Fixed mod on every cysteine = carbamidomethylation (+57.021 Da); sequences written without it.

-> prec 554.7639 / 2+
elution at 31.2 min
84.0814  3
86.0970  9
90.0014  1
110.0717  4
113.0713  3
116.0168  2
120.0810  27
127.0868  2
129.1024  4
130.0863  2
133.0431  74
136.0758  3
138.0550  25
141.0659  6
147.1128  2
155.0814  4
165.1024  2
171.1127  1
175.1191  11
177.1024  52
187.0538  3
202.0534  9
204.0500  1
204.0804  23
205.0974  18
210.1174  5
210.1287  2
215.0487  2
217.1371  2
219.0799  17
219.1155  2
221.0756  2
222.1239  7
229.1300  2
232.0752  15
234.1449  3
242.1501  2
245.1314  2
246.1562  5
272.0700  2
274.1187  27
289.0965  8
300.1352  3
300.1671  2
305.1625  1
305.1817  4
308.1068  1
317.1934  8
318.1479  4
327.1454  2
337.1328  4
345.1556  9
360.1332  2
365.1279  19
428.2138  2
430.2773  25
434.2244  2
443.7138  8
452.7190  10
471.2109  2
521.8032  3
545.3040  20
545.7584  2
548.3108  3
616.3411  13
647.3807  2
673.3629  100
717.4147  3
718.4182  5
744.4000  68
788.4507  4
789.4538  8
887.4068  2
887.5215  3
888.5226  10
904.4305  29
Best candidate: GFCAGADLAAR (very strong, 99%)
Formula: C46H73N15O15S
Theoretical neutral mass: 1107.5131 Da
Precursor mass error: +0.1 ppm
Intensity explained: 71%
Bonds covered: 9 of 10
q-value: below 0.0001
From protein: 2-(1,2-epoxy-1,2-dihydrophenyl)acetyl-CoA isomerase (H16_A3593, Q0K5S0)
Species: Cupriavidus necator
Assigned peaks: 175.1191: y1+, 246.1562: y2+, 317.1934: y3+, 430.2773: y4+, 545.3040: y5+, 616.3411: y6+, 673.3629: y7+, 744.4000: y8+, 904.4305: y9+, 452.7190: y9++, 205.0974: b2+, 365.1279: b3+, 229.1300: y2-NH3+, 300.1671: y3-NH3+, 887.4068: y9-NH3+, 443.7138: y9-H2O++, 177.1024: a2+, 337.1328: a3+, 545.7584: precursor-H2O++, 204.0804: internal CA-CO, 232.0752: internal CA, 289.0965: internal CAG, 308.1068: internal FC, 360.1332: internal CAGA, 86.0970: imm(L/I), 120.0810: imm(F), 133.0431: imm(C(cam))
Probably mixed in: AM(ox)VAAVLEASK, charge 2, m/z 553.30; its peaks: 147.1128: y1+, 219.0799: b2+, 234.1449: y2+, 305.1817: y3+, 318.1479: b3+, 434.2244: y4+, 717.4147: y7+, 788.4507: y8+, 887.5215: y9+

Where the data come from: The origin of the sample is Cupriavidus necator H16. Recorded for this sample: strain: H16 (DSM 428); genome: GCA_000009285.2; material: whole cells; setting: chemostat steady state; medium: minimal medium, ammonium limitation (fructose carbon source); dilution rate: 0.25 per hour. Digest: trypsin. Fragmentation was carried out by HCD, with Q Exactive HF as the instrument.